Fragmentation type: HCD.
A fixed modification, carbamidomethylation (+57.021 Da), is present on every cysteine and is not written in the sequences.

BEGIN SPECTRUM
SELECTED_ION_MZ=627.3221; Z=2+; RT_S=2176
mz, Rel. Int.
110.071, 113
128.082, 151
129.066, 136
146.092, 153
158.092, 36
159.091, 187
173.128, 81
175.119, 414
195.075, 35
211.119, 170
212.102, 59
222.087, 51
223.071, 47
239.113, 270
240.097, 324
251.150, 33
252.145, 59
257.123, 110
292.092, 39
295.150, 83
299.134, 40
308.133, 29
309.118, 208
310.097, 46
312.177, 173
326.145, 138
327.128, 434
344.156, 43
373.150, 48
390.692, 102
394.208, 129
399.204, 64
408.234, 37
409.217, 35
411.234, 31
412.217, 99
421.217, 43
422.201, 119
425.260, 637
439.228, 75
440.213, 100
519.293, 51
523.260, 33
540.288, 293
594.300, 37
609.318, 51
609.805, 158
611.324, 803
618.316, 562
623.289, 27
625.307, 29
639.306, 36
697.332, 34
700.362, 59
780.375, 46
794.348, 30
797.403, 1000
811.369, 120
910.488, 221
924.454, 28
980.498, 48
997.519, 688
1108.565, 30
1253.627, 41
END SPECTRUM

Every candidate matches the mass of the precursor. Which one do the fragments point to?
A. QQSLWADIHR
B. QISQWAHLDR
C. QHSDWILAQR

Candidate A.

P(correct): 0.99
Annotated peaks:
y1 175.119
y2 312.177
y3 425.260
y4 540.288
y5 611.324
y6 797.403
y6++ 399.204
y7 910.488
y8 997.519
b2 257.123
b3 344.156
y1-NH3 158.092
y2-NH3 295.150
y3-NH3 408.234
y4-NH3 523.260
y5-NH3 594.300
y6-NH3 780.375
y6-NH3++ 390.692
y8-NH3 980.498
b2-H2O 239.113
b2-NH3 240.097
b3-H2O 326.145
b3-NH3 327.128
b4-H2O 439.228
b4-NH3 440.213
b5-H2O 625.307
b6-NH3 697.332
b7-H2O 811.369
b8-H2O 924.454
precursor-H2O++ 618.316
precursor 1253.627
internal IH 251.150
internal WAD 373.150
immonium H 110.071
immonium W 159.091